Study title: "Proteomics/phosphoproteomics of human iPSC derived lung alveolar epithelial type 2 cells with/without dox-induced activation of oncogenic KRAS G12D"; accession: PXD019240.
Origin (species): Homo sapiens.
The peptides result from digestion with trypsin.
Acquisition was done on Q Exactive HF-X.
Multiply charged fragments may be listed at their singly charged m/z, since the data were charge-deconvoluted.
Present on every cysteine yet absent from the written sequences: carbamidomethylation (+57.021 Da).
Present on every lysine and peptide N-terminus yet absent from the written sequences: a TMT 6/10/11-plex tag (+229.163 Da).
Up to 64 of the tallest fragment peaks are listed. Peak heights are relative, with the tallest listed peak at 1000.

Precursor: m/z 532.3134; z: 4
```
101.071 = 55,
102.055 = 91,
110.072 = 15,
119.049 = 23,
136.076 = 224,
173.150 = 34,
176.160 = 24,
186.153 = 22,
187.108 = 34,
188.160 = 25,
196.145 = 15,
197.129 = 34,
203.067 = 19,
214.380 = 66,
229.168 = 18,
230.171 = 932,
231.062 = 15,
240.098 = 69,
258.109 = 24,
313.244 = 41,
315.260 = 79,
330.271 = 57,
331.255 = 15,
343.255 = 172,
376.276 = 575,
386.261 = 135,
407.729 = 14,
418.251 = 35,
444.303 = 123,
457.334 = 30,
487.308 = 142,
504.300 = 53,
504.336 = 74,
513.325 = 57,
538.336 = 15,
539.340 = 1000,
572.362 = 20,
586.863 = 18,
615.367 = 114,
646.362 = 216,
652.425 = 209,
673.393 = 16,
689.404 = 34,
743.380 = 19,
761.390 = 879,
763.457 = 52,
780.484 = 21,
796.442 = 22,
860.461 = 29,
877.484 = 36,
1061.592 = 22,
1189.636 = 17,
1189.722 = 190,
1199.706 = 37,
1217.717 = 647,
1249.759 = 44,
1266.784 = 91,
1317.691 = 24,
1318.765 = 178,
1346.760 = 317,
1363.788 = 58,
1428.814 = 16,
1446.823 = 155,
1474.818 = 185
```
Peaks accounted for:
mz,ion
376.276,y1
539.340,y2
652.425,y3
780.484,y4
1266.784,y6
343.255,b1
444.303,b2
646.362,b4
761.390,b5
860.461,b6
1217.717,b7
1346.760,b8
1474.818,b9
763.457,y4-NH3
1249.759,y6-NH3
513.325,b3-H2O
743.380,b5-H2O
1199.706,b7-H2O
315.260,a1
1189.722,a7
1318.765,a8
1446.823,a9
203.067,int. SD
231.062,int. DD
240.098,int. EQ-H2O
258.109,int. EQ
457.334,int. VK
487.308,int. KE
572.362,int. DVK
615.367,int. KEQ
101.071,imm(Q)
102.055,imm(E)
136.076,imm(Y)
230.171,whole tag
Rank 1: LTSDDVKEQIYK (firm, 99%)
Modified residues: only the fixed ones | Molecular formula: C87[13C]12H163N18[15N]3O29 | Share of listed intensity explained: 87% | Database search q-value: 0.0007 | Observed mass: 2125.224 Da | Residues whose order the peaks leave open: S3-D4